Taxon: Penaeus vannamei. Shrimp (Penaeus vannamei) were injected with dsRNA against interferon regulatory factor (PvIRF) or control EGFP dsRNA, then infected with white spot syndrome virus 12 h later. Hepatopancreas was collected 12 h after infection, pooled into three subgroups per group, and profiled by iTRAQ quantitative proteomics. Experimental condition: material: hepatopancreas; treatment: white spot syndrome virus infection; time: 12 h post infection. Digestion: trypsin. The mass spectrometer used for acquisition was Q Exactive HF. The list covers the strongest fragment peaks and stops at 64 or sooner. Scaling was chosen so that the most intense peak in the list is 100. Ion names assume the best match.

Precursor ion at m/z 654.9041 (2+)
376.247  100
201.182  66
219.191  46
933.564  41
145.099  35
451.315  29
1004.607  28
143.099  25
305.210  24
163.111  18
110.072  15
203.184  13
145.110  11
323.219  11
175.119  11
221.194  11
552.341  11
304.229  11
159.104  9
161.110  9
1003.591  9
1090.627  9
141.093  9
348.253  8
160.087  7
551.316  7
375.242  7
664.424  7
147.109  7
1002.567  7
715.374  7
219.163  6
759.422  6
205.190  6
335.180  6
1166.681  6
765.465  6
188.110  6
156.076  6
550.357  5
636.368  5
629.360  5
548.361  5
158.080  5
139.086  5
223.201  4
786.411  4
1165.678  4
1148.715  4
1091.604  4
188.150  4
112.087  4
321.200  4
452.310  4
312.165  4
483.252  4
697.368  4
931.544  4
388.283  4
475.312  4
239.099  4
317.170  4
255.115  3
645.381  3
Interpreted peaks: 451.315 y1; 664.424 y4; 765.465 y5; 933.564 y7; 376.247 b1; 645.381 b4; 759.422 b6; 348.253 a1; 483.252 internal PATGGV; 305.210 intact tag
ID: [+304.2054]-APATGGVK[+304.2054] (secure, 98%)
Monoisotopic mass: 1307.8023 Da; Precursor error: -6.6 ppm; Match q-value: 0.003; Neutral mass: 1307.794 Da; Residues whose order the peaks leave open: P2-A3